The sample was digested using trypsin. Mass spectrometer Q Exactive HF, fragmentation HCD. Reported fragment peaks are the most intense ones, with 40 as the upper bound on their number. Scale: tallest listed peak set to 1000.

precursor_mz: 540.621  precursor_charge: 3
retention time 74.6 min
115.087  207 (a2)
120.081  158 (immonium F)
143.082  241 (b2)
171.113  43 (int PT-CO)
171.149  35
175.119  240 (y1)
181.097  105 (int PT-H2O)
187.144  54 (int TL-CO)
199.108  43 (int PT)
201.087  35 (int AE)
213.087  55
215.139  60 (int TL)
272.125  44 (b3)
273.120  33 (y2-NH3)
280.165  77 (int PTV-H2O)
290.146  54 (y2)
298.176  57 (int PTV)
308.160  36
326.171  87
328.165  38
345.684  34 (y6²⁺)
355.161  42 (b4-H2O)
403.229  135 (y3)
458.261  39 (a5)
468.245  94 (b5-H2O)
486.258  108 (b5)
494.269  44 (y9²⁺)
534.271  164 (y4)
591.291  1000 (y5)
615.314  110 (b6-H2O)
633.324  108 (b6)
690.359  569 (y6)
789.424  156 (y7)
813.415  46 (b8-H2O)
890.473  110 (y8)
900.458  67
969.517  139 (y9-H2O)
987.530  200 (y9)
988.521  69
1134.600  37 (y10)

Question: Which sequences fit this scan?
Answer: AAETLFPTVVGMIDR (0.99)

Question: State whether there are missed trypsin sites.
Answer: No, none.